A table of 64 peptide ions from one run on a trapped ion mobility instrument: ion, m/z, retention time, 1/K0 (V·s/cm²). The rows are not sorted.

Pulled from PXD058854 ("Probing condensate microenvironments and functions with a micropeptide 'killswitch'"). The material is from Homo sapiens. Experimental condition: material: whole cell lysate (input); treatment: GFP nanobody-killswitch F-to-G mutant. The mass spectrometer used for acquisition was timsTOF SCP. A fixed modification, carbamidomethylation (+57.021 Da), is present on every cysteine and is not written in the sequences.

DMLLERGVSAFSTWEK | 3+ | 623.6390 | 48.4 min | 0.884
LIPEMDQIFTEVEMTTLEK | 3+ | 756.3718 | 62.7 min | 0.956
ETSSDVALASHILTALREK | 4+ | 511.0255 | 47.3 min | 0.796
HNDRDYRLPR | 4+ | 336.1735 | 12.8 min | 0.662
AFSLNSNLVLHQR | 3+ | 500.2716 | 36.4 min | 0.789
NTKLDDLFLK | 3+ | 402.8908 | 37.0 min | 0.729
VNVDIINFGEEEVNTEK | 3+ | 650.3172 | 44.9 min | 0.914
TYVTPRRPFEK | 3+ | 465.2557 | 17.3 min | 0.740
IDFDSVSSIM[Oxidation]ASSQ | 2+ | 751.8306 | 48.2 min | 0.990
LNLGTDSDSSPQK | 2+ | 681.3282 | 18.4 min | 0.958
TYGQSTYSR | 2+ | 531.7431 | 12.0 min | 0.869
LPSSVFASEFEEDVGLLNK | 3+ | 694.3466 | 56.8 min | 0.917
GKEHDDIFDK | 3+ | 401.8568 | 15.0 min | 0.703
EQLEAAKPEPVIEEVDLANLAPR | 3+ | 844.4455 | 47.3 min | 0.984
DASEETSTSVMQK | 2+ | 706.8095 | 15.6 min | 0.953
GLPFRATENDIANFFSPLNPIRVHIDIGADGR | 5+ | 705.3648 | 59.5 min | 0.968
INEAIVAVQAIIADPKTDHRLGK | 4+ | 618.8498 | 44.2 min | 0.889
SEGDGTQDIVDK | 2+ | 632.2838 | 15.4 min | 0.904
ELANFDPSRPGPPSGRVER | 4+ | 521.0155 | 24.9 min | 0.872
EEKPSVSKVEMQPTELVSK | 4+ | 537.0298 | 28.3 min | 0.848
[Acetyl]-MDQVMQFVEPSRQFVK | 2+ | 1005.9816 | 55.3 min | 1.192
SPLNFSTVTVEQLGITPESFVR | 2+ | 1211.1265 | 58.6 min | 1.301
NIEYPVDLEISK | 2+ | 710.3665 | 40.8 min | 0.978
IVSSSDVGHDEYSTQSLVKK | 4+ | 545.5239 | 22.6 min | 0.840
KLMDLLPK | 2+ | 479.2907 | 35.8 min | 0.835
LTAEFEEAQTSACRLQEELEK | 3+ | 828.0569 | 43.5 min | 0.945
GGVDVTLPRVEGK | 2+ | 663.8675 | 29.9 min | 0.971
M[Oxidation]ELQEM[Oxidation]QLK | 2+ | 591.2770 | 32.5 min | 0.917
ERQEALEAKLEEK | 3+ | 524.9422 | 18.0 min | 0.825
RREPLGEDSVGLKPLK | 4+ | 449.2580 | 23.6 min | 0.792
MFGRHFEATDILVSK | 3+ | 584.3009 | 36.2 min | 0.833
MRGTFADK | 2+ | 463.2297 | 11.9 min | 0.769
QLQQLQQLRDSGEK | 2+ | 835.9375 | 23.2 min | 1.103
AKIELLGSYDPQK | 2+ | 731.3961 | 32.2 min | 1.009
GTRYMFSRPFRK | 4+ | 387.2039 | 19.7 min | 0.715
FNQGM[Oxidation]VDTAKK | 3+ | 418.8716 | 15.1 min | 0.711
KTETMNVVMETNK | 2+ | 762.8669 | 20.8 min | 1.014
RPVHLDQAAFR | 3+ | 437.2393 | 19.1 min | 0.786
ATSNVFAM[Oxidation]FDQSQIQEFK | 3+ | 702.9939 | 45.8 min | 0.907
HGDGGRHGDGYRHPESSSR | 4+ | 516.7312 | 10.1 min | 0.810
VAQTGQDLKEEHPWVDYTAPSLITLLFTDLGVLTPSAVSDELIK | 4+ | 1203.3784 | 64.6 min | 1.142
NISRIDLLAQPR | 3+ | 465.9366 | 33.1 min | 0.784
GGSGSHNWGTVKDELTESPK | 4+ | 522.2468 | 25.1 min | 0.826
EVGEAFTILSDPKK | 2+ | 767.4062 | 36.6 min | 1.058
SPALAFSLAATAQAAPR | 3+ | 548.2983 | 43.9 min | 0.887
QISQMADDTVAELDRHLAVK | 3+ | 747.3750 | 43.0 min | 0.976
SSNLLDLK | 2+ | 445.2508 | 31.2 min | 0.784
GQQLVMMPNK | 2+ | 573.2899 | 27.1 min | 0.885
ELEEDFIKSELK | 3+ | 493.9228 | 36.4 min | 0.772
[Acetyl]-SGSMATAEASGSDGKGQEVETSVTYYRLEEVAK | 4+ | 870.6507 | 38.5 min | 1.089
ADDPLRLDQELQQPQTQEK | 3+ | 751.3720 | 33.4 min | 0.915
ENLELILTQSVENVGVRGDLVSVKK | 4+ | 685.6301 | 52.8 min | 0.935
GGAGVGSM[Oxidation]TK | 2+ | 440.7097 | 12.6 min | 0.773
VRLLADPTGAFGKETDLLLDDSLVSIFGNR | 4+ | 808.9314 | 62.6 min | 1.074
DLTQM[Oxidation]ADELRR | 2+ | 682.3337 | 35.5 min | 0.983
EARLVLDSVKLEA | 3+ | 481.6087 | 39.0 min | 0.766
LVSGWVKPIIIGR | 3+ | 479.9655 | 42.3 min | 0.803
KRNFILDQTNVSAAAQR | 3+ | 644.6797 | 26.2 min | 0.874
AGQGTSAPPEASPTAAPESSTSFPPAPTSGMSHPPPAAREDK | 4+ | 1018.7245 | 30.0 min | 1.111
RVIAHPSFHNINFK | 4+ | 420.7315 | 25.1 min | 0.793
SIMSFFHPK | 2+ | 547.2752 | 38.6 min | 0.883
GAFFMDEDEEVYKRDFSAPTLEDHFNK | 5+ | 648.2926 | 43.3 min | 0.918
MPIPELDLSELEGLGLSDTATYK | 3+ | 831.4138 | 61.5 min | 1.049
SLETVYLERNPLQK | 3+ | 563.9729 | 36.4 min | 0.830